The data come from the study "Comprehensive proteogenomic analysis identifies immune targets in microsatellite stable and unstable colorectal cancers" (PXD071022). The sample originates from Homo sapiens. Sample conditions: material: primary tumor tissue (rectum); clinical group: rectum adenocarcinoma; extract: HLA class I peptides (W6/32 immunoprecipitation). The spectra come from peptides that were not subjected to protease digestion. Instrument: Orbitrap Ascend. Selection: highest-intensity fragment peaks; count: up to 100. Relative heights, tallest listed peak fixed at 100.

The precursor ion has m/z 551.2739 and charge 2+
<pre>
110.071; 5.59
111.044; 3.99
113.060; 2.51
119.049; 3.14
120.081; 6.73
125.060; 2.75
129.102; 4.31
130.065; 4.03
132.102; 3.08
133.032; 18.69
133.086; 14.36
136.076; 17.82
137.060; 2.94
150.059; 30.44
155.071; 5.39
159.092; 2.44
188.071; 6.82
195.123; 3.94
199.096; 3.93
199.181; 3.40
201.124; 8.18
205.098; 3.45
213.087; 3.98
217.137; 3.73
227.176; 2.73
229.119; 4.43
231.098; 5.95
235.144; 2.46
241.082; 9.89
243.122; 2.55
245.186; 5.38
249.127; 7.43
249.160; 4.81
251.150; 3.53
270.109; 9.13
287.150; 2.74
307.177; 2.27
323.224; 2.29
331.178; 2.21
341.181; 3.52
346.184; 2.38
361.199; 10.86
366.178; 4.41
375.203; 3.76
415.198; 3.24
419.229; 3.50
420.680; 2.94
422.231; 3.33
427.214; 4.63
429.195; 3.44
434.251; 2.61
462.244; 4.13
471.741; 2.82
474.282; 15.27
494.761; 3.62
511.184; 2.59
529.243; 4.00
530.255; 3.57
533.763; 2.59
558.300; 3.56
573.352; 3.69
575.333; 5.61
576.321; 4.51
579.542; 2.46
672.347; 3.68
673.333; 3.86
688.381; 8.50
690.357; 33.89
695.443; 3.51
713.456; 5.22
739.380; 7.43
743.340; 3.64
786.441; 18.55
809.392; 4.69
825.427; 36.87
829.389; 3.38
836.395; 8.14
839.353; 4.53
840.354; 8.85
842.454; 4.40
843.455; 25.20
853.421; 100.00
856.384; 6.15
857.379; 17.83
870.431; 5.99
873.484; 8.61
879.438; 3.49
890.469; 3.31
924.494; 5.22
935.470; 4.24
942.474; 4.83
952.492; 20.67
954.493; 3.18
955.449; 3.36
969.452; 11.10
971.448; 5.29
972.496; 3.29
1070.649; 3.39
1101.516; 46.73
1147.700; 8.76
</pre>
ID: NPLHLDYVM
Confidence: 99%
PTMs: none
Elemental formula: C50H76N12O14S
Mass error: +0.7 ppm
Share of listed intensity explained: 40%
Bonds covered: 5 of 8
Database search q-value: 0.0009
Source protein: Ubiquitin-like modifier-activating enzyme 1 (UBA1, P22314)
Neutral mass: 1100.533 Da
Residues the ladder does not order: N1-H4
Peak labels: 110.07 is imm(H), 136.08 is imm(Y), 150.06 is y1, 249.13 is y2, 307.18 is b3-18, 366.18 is int. HLD, 427.21 is b7(2+), 434.25 is a4, 462.24 is b4, 529.24 is int. HLDY, 558.30 is b5-17, 575.33 is b5, 672.35 is b6-18, 673.33 is b6-17, 690.36 is b6, 739.38 is int. PLHLDY, 825.43 is a7, 836.40 is b7-17, 853.42 is b7, 924.49 is a8, 935.47 is b8-17, 952.49 is b8
Looks chimeric with: EEGPDVLRW, charge 2, m/z 550.77; its peaks: 205.10 is y1, 361.20 is y2, 474.28 is y3, 573.35 is y4, 688.38 is y5, 842.45 is y7